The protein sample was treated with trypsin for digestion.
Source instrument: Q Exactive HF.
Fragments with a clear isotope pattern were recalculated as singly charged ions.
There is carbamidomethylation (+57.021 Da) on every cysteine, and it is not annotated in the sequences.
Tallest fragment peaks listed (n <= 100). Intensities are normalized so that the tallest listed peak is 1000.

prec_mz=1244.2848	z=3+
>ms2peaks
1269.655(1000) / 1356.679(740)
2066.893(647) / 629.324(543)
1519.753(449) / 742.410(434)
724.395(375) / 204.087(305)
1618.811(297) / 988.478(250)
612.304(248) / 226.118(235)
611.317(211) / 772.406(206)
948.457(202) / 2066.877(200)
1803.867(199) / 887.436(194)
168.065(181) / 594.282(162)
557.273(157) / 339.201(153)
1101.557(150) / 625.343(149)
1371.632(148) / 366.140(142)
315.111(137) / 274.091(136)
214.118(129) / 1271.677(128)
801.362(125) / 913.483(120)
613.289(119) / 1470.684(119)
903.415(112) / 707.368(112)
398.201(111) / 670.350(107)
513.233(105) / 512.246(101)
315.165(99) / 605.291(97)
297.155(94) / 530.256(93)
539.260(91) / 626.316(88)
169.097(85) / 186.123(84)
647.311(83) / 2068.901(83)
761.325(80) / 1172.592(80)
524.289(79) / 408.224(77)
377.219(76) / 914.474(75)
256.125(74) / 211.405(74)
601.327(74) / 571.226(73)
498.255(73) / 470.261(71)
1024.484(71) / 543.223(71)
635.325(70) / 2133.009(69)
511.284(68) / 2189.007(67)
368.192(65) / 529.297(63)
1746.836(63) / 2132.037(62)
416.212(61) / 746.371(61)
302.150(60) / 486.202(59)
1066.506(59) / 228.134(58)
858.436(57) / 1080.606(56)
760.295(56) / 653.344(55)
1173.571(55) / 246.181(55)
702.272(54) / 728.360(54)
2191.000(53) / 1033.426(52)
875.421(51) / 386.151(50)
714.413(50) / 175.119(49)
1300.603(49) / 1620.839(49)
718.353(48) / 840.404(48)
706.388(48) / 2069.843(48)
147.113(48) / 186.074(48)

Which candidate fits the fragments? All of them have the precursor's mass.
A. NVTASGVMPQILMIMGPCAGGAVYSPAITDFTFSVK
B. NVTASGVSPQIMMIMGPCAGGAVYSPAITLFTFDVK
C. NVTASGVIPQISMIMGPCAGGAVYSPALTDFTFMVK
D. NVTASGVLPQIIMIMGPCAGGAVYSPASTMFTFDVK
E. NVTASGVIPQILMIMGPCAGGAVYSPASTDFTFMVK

Select C (NVTASGVIPQISMIMGPCAGGAVYSPALTDFTFMVK). Matched fragment ions of the b and y series: 6 for A, 6 for B, 25 for C, 10 for D and 14 for E.

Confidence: 99%
Peak annotations: 1269.66 y11, 1356.68 y12, 629.32 b7, 1519.75 y13, 742.41 b8, 724.40 b8-H2O, 1618.81 y14, 988.48 y8, 612.30 b7-NH3, 226.12 internal PQ, 611.32 b7-H2O, 772.41 y6, 1803.87 y17, 887.44 y7, 557.27 internal PQISM, 339.20 internal IPQ, 1101.56 y9, 625.34 y5, 315.11 internal GPC, 214.12 b2, 513.23 b6-NH3, 512.25 b6-H2O, 315.17 b3, 297.16 b3-H2O, 530.26 b6, 626.32 y11-H2O++, 169.10 internal PA, 186.12 a2, 1172.59 y10, 524.29 y4, 377.22 y3, 601.33 a7, 498.26 internal PALTD, 635.33 y11++, 2189.01 y21, 368.19 b4-H2O, 2132.04 y20, 302.15 internal IMG, 1066.51 y20++, 228.13 internal GAV, 1080.61 b11, 246.18 y2, 386.15 internal GPCA, 714.41 a8, 147.11 y1